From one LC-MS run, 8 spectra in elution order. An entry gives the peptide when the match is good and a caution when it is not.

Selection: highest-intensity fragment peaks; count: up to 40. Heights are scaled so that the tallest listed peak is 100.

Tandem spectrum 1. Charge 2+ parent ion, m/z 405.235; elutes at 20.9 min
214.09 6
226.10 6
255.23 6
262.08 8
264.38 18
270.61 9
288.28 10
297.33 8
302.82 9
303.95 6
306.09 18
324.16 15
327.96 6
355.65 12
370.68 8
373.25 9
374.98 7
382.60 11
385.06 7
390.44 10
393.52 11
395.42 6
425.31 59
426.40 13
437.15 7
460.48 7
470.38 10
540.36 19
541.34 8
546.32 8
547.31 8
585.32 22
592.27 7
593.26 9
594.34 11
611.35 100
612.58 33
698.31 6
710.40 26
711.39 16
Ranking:
1. VVADHIR (0.80)
Ions assigned:
214.09 6 ?
226.10 6 ?
255.23 6 ?
262.08 8 ?
264.38 18 ?
270.61 9 y4^2
288.28 10 y2
297.33 8 ?
302.82 9 ?
303.95 6 ?
306.09 18 ?
324.16 15 ?
327.96 6 ?
355.65 12 ?
370.68 8 ?
373.25 9 ?
374.98 7 ?
382.60 11 ?
385.06 7 ?
390.44 10 ?
393.52 11 ?
395.42 6 ?
425.31 59 y3
426.40 13 y3 13C
437.15 7 ?
460.48 7 ?
470.38 10 ?
540.36 19 y4
541.34 8 y4 13C
546.32 8 ?
547.31 8 ?
585.32 22 ?
592.27 7 ?
593.26 9 ?
594.34 11 y5-NH3
611.35 100 y5
612.58 33 ?
698.31 6 ?
710.40 26 y6
711.39 16 y6 13C

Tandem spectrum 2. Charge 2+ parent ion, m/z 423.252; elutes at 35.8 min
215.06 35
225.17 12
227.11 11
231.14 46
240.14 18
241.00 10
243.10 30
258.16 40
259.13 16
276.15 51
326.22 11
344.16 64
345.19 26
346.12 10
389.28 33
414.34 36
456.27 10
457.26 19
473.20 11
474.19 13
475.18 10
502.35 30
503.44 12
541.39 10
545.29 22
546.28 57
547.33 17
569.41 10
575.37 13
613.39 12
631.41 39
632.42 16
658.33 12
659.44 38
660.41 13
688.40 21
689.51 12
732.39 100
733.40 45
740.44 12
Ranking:
1. ITELIEK (0.65)
2. LTELLEK (0.15)
3. ITEIIEK (0.05)
Ions assigned under the best match:
215.06 35 b2
225.17 12 ?
227.11 11 ?
231.14 46 ?
240.14 18 ?
241.00 10 ?
243.10 30 ?
258.16 40 ?
259.13 16 ?
276.15 51 y2
326.22 11 b3-H2O
344.16 64 b3
345.19 26 ?
346.12 10 ?
389.28 33 y3
414.34 36 p-H2O^2
456.27 10 ?
457.26 19 b4
473.20 11 ?
474.19 13 ?
475.18 10 ?
502.35 30 y4
503.44 12 y4 13C
541.39 10 ?
545.29 22 ?
546.28 57 ?
547.33 17 ?
569.41 10 ?
575.37 13 ?
613.39 12 y5-H2O
631.41 39 y5
632.42 16 y5 13C
658.33 12 ?
659.44 38 ?
660.41 13 ?
688.40 21 ?
689.51 12 ?
732.39 100 y6
733.40 45 y6 13C
740.44 12 ?

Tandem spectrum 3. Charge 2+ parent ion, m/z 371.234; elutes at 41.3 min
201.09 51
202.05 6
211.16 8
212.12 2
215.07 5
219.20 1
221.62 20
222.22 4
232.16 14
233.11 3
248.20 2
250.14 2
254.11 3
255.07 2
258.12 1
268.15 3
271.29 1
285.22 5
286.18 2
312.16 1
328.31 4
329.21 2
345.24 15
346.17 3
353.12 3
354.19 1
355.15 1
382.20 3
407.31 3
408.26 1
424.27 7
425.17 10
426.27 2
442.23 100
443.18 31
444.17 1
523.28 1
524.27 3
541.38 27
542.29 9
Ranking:
1. ISVLPGR (0.55)
2. SIVPVAR (0.10)
Ions assigned under the best match:
201.09 51 b2
202.05 6 ?
211.16 8 ?
212.12 2 ?
215.07 5 y2-NH3
219.20 1 ?
221.62 20 y4^2
222.22 4 ?
232.16 14 y2
233.11 3 ?
248.20 2 ?
250.14 2 ?
254.11 3 ?
255.07 2 ?
258.12 1 ?
268.15 3 ?
271.29 1 ?
285.22 5 ?
286.18 2 ?
312.16 1 ?
328.31 4 ?
329.21 2 ?
345.24 15 ?
346.17 3 ?
353.12 3 ?
354.19 1 ?
355.15 1 ?
382.20 3 ?
407.31 3 ?
408.26 1 ?
424.27 7 ?
425.17 10 y4-NH3
426.27 2 y4-NH3 13C
442.23 100 y4
443.18 31 y4 13C
444.17 1 ?
523.28 1 ?
524.27 3 y5-NH3
541.38 27 y5
542.29 9 y5 13C

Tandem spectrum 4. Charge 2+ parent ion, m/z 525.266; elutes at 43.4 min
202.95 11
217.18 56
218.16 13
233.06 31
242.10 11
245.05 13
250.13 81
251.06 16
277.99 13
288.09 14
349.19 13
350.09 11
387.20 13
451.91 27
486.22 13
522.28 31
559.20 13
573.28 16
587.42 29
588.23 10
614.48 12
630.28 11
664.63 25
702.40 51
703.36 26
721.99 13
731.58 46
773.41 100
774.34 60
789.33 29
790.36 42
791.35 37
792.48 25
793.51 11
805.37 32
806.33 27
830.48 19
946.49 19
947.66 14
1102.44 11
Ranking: not identified

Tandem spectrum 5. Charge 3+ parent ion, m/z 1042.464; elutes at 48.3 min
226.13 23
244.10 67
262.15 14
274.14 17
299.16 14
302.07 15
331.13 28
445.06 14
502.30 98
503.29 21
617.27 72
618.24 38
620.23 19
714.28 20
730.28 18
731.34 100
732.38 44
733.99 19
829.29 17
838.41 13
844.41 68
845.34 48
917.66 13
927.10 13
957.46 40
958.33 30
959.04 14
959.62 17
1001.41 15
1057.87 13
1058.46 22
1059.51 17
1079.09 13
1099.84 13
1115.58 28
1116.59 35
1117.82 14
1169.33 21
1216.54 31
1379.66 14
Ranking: no reliable match

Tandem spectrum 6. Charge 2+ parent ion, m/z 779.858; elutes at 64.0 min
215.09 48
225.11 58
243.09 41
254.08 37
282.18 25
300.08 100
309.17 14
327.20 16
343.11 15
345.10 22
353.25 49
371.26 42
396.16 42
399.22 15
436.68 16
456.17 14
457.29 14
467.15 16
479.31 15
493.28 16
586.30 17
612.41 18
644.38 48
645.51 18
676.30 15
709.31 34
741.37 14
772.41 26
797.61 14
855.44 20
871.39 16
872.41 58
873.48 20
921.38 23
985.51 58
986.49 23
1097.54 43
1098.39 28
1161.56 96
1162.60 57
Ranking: unknown

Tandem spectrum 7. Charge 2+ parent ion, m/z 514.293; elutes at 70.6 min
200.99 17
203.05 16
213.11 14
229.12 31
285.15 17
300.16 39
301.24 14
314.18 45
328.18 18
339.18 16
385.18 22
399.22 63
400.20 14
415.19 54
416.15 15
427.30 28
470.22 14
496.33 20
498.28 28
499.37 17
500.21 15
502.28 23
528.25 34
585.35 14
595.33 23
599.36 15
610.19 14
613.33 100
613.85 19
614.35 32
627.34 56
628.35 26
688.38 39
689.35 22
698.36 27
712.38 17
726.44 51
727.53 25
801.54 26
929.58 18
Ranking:
1. DSLVNVGPVK (0.90)
Ions assigned:
200.99 17 ?
203.05 16 b2
213.11 14 ?
229.12 31 ?
285.15 17 ?
300.16 39 ?
301.24 14 ?
314.18 45 ?
328.18 18 ?
339.18 16 ?
385.18 22 ?
399.22 63 ?
400.20 14 ?
415.19 54 b4
416.15 15 b4 13C
427.30 28 ?
470.22 14 ?
496.33 20 ?
498.28 28 ?
499.37 17 ?
500.21 15 ?
502.28 23 ?
528.25 34 ?
585.35 14 ?
595.33 23 ?
599.36 15 ?
610.19 14 b6-H2O
613.33 100 y6
613.85 19 ?
614.35 32 ?
627.34 56 ?
628.35 26 ?
688.38 39 ?
689.35 22 ?
698.36 27 ?
712.38 17 y7
726.44 51 ?
727.53 25 ?
801.54 26 ?
929.58 18 ?

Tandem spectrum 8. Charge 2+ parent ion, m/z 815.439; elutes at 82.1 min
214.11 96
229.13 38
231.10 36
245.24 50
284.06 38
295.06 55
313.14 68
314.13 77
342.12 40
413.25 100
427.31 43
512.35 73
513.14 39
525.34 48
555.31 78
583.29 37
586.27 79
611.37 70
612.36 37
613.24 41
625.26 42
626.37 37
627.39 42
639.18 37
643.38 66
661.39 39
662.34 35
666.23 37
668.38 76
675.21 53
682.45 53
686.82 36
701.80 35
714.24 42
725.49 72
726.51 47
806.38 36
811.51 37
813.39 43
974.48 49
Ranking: no confident match

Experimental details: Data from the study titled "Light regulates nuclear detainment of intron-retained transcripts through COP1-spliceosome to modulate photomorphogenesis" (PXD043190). Taxon: Arabidopsis thaliana. Sample conditions: genotype: DCS5 overexpression (YFP tag); treatment: immunoprecipitation bait DCS5 (YFP tag). Peptides were produced with trypsin as the protease. Instrument: Orbitrap Fusion, HCD. Fragment masses are of low resolution, good to about 0.5 m/z.